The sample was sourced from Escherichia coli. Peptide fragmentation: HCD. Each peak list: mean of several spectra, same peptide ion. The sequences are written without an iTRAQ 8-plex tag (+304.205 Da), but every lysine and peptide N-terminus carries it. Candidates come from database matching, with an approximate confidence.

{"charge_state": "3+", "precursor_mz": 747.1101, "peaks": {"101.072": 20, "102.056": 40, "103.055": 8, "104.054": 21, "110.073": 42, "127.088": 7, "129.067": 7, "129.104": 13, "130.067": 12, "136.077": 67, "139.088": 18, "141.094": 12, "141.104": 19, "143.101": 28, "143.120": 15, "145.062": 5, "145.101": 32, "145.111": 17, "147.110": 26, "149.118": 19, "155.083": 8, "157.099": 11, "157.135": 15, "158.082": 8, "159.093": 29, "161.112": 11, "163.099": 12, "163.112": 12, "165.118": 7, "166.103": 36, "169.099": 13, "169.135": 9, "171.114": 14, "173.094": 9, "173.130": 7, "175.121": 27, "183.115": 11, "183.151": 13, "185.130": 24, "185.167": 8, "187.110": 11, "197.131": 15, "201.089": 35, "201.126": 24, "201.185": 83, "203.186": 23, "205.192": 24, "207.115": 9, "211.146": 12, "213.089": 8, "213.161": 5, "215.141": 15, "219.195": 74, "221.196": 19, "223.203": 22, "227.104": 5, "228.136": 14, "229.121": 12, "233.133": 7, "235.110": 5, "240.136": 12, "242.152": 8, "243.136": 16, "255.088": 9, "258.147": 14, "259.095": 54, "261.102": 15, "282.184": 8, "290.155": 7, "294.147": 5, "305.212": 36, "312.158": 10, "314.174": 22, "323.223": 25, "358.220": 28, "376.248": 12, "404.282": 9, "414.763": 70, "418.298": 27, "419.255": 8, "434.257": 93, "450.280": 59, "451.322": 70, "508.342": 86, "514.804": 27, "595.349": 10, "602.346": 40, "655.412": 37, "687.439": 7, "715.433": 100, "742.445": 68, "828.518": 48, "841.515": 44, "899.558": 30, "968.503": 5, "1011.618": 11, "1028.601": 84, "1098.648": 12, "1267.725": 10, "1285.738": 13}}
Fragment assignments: [(451.322, "y1+ +K"), (508.342, "y2+ +G"), (655.412, "y3+ +F"), (742.445, "y4+ +S"), (841.515, "y5+ +V"), (1011.618, "y7+ +GI"), (1098.648, "y8+ +S"), (434.257, "b1+ +E"), (602.346, "b3+ +PA"), (715.433, "b4+ +I"), (828.518, "b5+ +L"), (899.558, "b6+ +A"), (1028.601, "b7+ +E"), (1285.738, "b10+ +ISG"), (1267.725, "b10-H2O+"), (687.439, "a4+"), (240.136, "internal ISG-H2O"), (258.147, "internal ISG"), (282.184, "internal PAI"), (314.174, "internal LAE"), (595.349, "internal PAILAE"), (102.056, "imm. E"), (305.212, "cleaved tag")]
Sequence: EPAILAEISGIVSFGK
Confidence in the match: 99%
Runners-up: -
Mods: only the fixed ones
Residues whose order the peaks leave open: P2-A3